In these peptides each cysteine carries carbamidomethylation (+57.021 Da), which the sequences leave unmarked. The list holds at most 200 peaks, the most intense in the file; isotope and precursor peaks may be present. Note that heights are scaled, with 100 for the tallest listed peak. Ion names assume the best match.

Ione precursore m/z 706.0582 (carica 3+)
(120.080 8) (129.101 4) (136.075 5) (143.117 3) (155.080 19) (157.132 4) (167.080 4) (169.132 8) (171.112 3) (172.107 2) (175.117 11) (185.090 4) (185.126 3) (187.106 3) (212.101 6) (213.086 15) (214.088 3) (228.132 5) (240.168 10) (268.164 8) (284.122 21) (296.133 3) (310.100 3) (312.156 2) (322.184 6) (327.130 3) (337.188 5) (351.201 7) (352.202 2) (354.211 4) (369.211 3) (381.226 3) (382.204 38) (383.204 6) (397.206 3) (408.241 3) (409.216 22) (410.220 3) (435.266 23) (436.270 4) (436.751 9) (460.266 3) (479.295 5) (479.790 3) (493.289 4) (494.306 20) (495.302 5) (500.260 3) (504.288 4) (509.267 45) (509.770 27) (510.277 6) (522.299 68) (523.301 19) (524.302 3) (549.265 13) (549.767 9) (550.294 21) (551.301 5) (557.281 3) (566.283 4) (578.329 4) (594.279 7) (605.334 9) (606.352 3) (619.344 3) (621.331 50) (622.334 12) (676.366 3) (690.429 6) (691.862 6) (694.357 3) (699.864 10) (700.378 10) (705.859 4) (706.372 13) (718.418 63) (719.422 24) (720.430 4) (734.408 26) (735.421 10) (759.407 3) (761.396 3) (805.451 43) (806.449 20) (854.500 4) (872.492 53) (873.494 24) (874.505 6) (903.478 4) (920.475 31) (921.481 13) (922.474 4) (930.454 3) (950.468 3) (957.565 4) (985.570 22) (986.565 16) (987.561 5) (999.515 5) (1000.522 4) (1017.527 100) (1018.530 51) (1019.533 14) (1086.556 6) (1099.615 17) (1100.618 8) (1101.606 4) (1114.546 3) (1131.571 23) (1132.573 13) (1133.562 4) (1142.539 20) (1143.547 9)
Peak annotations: 175.12 [y1+ +R], 322.18 [y2+ +F], 435.27 [y3+ +L], 550.29 [y4+ +D], 621.33 [y5+ +A], 734.41 [y6+ +L], 805.45 [y7+ +A], 920.48 [y8+ +D], 1017.53 [y9+ +P], 509.27 [y9++], 1131.57 [y10+ +N], 566.28 [y10++], 699.86 [y13++ +PGI], 171.11 [b2+ +LG], 409.22 [b4+ +TH], 522.30 [b5+ +I], 619.34 [b6+ +P], 718.42 [b7+ +V], 408.24 [b8++ +P], 872.49 [b9+ +G], 436.75 [b9++], 985.57 [b10+ +I], 493.29 [b10++], 1099.62 [b11+ +N], 691.86 [b14++ +PDA], 999.52 [y9-H2O+], 500.26 [y9-H2O++], 1114.55 [y10-NH3+], 557.28 [y10-H2O++], 504.29 [b5-H2O+], 143.12 [a2+], 494.31 [a5+], 700.38 [p-NH3+++], 155.08 [int. PG], 157.13 [int. AL-CO], 185.09 [int. PD-CO], 185.13 [int. AL], 212.10 [int. NP], 213.09 [int. PD], 228.13 [int. IN], 268.16 [int. PGI], 284.12 [int. PDA], 296.13 [int. GTH], 351.20 [int. PVPG], 382.20 [int. PGIN], 397.21 [int. PDAL], 594.28 [int. PGINPD], 120.08 [F immonium], 214.09 [int. PD M+1], 352.20 [int. PVPG M+1], 383.20 [int. PGIN M+1], 410.22 [b4+ M+1], 436.27 [y3+ M+1], 509.77 [y9++ M+1], 510.28 [y9++ M+2], 523.30 [b5+ M+1], 524.30 [b5+ M+2], 551.30 [y4+ M+1], 622.33 [y5+ M+1], 719.42 [b7+ M+1], 720.43 [b7+ M+2], 806.45 [y7+ M+1], 873.49 [b9+ M+1], 874.51 [b9+ M+2], 921.48 [y8+ M+1], 986.57 [b10+ M+1], 987.56 [b10+ M+2], 1000.52 [y9-H2O+ M+1], 1018.53 [y9+ M+1], 1019.53 [y9+ M+2], 1100.62 [b11+ M+1], 1132.57 [y10+ M+1]
Leading candidate: LGTHIPVPGINPDALADLFR - high, 99%
Modifications: none | Chemical formula: C97H154N26O27 | Calculated mass: 2115.1477 Da | Precursor error: +2.4 ppm | Explained intensity: 84% | Bond coverage: 17 of 19 | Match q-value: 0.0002 | Precursor neutral mass: 2115.153 Da

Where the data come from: Digest: trypsin. Acquisition details: instrument Orbitrap Exploris 480, fragmentation HCD.